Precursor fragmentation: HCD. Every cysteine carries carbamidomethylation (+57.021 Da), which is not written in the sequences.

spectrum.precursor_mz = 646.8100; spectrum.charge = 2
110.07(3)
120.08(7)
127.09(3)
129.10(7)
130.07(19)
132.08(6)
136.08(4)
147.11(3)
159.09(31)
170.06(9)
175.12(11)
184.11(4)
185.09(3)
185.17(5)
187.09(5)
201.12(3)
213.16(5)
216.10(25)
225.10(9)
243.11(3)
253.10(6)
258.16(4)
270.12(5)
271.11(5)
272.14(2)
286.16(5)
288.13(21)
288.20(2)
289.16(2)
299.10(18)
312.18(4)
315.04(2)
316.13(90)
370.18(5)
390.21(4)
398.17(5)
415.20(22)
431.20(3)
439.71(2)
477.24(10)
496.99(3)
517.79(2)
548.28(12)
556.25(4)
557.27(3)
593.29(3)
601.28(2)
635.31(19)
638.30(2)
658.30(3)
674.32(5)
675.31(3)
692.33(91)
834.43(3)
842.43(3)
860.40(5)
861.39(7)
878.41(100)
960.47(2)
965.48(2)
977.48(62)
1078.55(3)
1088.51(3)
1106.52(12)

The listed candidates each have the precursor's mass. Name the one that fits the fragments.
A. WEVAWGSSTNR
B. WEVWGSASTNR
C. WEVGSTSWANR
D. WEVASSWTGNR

Answer: B
Matching b and y ions: 10 for A, 15 for B, 8 for C and 8 for D.

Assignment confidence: very likely
What each peak is: [(175.12, "y1"), (289.16, "y2"), (390.21, "y3"), (477.24, "y4"), (548.28, "y5"), (635.31, "y6"), (692.33, "y7"), (878.41, "y8"), (439.71, "y8^2+"), (977.48, "y9"), (1106.52, "y10"), (316.13, "b2"), (415.20, "b3"), (601.28, "b4"), (658.30, "b5"), (272.14, "y2-17"), (674.32, "y7-18"), (860.40, "y8-18"), (861.39, "y8-17"), (431.20, "y8-17^2+"), (1088.51, "y10-18"), (288.13, "a2"), (638.30, "precursor-17^2+"), (258.16, "int VW-28"), (286.16, "int VW"), (159.09, "immonium W")]